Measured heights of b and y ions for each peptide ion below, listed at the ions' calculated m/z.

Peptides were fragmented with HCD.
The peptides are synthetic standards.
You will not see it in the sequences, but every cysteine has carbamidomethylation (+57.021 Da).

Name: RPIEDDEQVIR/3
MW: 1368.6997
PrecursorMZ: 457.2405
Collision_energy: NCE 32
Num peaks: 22
175.119 545 y_1
194.139 24 y_3++
248.648 12 b_4++
254.161 275 b_2
258.169 14 y_4++
288.203 741 y_2
306.161 19 b_5++
363.674 34 b_6++
367.245 583 b_3
387.271 999 y_3
428.196 39 b_7++
492.225 77 b_8++
496.288 356 b_4
515.330 722 y_4
611.315 384 b_5
644.373 155 y_5
726.342 962 b_6
759.400 73 y_6
855.384 269 b_7
874.427 68 y_7
983.443 142 b_8
1082.511 12 b_9

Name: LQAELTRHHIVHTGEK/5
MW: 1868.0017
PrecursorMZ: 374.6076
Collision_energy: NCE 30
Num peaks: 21
147.113 819 y_1
217.616 80 y_4++
242.150 269 b_2
276.155 67 y_2
286.145 194 y_5++
307.503 149 y_8+++
313.187 56 b_3
333.177 676 y_3
335.680 84 y_6++
392.222 66 y_7++
434.225 999 y_4
438.906 291 y_11+++
460.751 232 y_8++
476.600 405 y_12+++
519.615 224 y_13+++
571.283 597 y_5
657.855 52 y_11++
670.352 603 y_6
714.397 54 y_12++
783.436 214 y_7
920.495 45 y_8

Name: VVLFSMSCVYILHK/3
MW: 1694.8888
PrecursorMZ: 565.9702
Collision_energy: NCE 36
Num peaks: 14
147.113 220 y_1
199.144 999 b_2
284.172 769 y_2
312.228 123 b_3
397.256 461 y_3
510.340 277 y_4
619.307 67 y_10++
673.403 606 y_5
772.472 267 y_6
932.502 252 y_7
1019.534 452 y_8
1150.575 104 y_9
1237.607 301 y_10
1384.675 53 y_11

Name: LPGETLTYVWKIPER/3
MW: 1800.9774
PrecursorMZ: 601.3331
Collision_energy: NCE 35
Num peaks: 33
175.119 291 y_1
201.111 10 y_3++
211.144 110 b_2
257.653 13 y_4++
268.166 22 b_3
304.162 21 y_2
321.700 73 y_5++
397.208 46 b_4
401.214 999 y_3
414.740 185 y_6++
464.274 56 y_7++
498.256 123 b_5
514.298 791 y_4
545.806 90 y_8++
596.330 169 y_9++
611.340 11 b_6
642.393 671 y_5
644.850 30 b_11++
652.872 90 y_10++
703.396 257 y_11++
712.388 40 b_7
767.917 128 y_12++
796.428 589 y_13++
828.473 892 y_6
844.954 193 y_14++
875.451 42 b_8
927.541 292 y_7
974.519 24 b_9
1090.604 221 y_8
1191.652 257 y_9
1288.694 17 b_11
1304.736 51 y_10
1405.784 18 y_11

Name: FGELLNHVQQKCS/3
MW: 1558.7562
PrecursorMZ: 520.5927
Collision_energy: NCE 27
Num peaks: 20
205.097 297 b_2
266.081 211 y_2
334.140 167 b_3
394.175 77 y_3
406.208 19 b_7++
443.714 56 y_7++
447.224 39 b_4
500.735 133 y_8++
522.234 57 y_4
557.277 280 y_9++
560.308 8 b_5
613.819 337 y_10++
650.293 58 y_5
678.340 348 y_11++
706.851 999 y_12++
749.361 63 y_6
811.410 23 b_7
886.420 49 y_7
1000.463 46 y_8
1113.547 21 y_9

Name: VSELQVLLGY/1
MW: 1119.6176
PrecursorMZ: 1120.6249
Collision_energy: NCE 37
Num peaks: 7
182.081 96 y_1
187.108 344 b_2
316.150 999 b_3
352.187 220 y_3
429.234 861 b_4
557.293 977 b_5
656.361 270 b_6

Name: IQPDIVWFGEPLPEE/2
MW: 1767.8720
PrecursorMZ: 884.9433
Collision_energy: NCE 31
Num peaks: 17
148.060 14 y_1
242.150 66 b_2
277.103 40 y_2
374.156 999 y_3
454.230 26 b_4
487.240 24 y_4
567.314 31 b_5
584.293 187 y_5
666.382 61 b_6
713.335 13 y_6
770.357 26 y_7
852.461 37 b_7
917.425 25 y_8
999.530 24 b_8
1103.504 24 y_9
1185.594 22 b_10
1395.731 7 b_12

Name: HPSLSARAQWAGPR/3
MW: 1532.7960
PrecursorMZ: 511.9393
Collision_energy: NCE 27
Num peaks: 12
175.119 9 y_1
235.119 179 b_2
329.193 6 y_3
400.230 8 y_4
506.775 7 y_9++
550.291 39 y_10++
586.310 8 y_5
606.833 95 y_11++
650.349 440 y_12++
698.876 999 y_13++
714.368 7 y_6
785.405 9 y_7

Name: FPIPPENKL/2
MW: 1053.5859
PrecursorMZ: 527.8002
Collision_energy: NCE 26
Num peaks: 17
132.102 21 y_1
245.128 275 b_2
260.197 13 y_2
349.198 141 y_6++
358.213 232 b_3
374.240 18 y_3
405.740 38 y_7++
454.266 86 y_8++
455.265 23 b_4
462.253 5 b_8++
600.335 63 y_5
681.361 35 b_6
697.388 999 y_6
795.404 32 b_7
810.472 126 y_7
907.525 27 y_8
923.499 17 b_8

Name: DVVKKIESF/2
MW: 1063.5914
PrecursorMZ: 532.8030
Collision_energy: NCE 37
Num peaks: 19
166.086 893 y_1
215.103 999 b_2
253.118 654 y_2
314.171 115 b_3
376.221 41 y_6++
382.161 34 y_3
406.747 59 b_7++
425.755 244 y_7++
442.266 29 b_4
450.263 55 b_8++
475.289 88 y_8++
495.245 37 y_4
570.361 123 b_5
623.340 426 y_5
683.445 184 b_6
751.435 748 y_6
812.488 137 b_7
850.503 429 y_7
899.520 41 b_8

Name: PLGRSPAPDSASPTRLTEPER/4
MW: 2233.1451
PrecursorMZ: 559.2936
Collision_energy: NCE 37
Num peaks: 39
175.119 492 y_1
211.144 83 b_2
212.637 26 b_4++
256.153 98 b_5++
268.166 13 b_3
304.679 73 b_6++
340.198 171 b_7++
366.868 24 y_9+++
388.724 25 b_8++
401.214 435 y_3
424.267 59 b_4
446.238 71 b_9++
450.749 18 y_7++
489.754 22 b_10++
501.272 27 y_8++
511.299 95 b_5
519.262 94 y_14+++
525.272 12 b_11++
530.257 28 y_4
549.799 259 y_9++
593.315 252 y_10++
608.352 16 b_6
628.833 201 y_11++
631.305 75 y_5
656.336 21 y_18+++
672.349 999 y_12++
675.343 705 y_19+++
679.389 514 b_7
713.038 803 y_20+++
729.863 611 y_13++
744.389 103 y_6
778.389 511 y_14++
813.908 51 y_15++
862.434 94 y_16++
891.468 67 b_9
905.950 55 y_17++
917.476 20 b_18++
1012.511 14 y_19++
1030.524 17 b_20++

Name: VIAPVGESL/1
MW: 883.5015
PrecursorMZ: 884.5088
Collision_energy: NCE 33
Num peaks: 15
132.102 15 y_1
213.160 198 b_2
219.134 212 y_2
284.197 117 b_3
348.177 15 y_3
381.250 90 b_4
405.198 69 y_4
480.318 21 b_5
504.266 73 y_5
537.340 19 b_6
601.319 999 y_6
666.382 27 b_7
672.356 277 y_7
753.414 6 b_8
785.440 2 y_8